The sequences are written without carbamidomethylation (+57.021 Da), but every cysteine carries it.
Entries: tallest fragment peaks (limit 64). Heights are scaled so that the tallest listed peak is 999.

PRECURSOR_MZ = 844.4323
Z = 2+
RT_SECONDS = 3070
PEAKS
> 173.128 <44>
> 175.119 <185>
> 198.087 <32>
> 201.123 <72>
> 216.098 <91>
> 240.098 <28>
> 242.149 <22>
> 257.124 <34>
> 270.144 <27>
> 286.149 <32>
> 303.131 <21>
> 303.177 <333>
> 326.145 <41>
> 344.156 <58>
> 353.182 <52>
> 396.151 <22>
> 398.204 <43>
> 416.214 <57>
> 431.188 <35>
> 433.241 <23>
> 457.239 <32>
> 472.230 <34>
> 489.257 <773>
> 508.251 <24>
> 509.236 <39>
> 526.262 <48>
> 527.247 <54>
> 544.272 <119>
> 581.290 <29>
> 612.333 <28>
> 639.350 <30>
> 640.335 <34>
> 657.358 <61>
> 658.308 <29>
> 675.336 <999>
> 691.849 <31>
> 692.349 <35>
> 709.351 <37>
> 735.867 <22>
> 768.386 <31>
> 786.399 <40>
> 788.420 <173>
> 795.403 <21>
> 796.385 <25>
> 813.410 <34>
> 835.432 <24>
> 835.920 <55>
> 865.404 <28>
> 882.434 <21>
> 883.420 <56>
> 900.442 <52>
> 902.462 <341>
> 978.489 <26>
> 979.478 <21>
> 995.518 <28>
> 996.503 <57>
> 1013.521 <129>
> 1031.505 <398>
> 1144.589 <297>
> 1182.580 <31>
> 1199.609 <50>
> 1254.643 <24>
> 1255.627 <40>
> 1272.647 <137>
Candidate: LSSQQLENIWWQR, 0.99
Chemical formula: C76H114N22O22; Precursor mass error: +1.3 ppm; Share of listed intensity explained: 92%; Protein's organism: Homo sapiens; Observed mass: 1686.850 Da
Peak assignments:
175.12  y1
303.18  y2
489.26  y3
675.34  y4
788.42  y5
902.46  y6
1031.51  y7
1144.59  y8
1272.65  y9
201.12  b2
416.21  b4
544.27  b5
657.36  b6
786.40  b7
900.44  b8
1013.52  b9
1199.61  b10
286.15  y2-NH3
472.23  y3-NH3
658.31  y4-NH3
1254.64  y9-H2O
1255.63  y9-NH3
691.85  y10-H2O++
692.35  y10-NH3++
270.14  b3-H2O
398.20  b4-H2O
526.26  b5-H2O
527.25  b5-NH3
639.35  b6-H2O
640.34  b6-NH3
768.39  b7-H2O
882.43  b8-H2O
883.42  b8-NH3
995.52  b9-H2O
996.50  b9-NH3
1182.58  b10-NH3
173.13  a2
835.43  prec-H2O++
835.92  prec-NH3++
198.09  int. SQ-H2O
216.10  int. SQ
242.15  int. QL
257.12  int. QQ
303.13  int. SSQ
326.15  int. SQQ-H2O
344.16  int. SQQ
431.19  int. SSQQ
457.24  int. SQQL

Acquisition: Species of origin: Homo sapiens. Tandem mass spectra were obtained by HCD.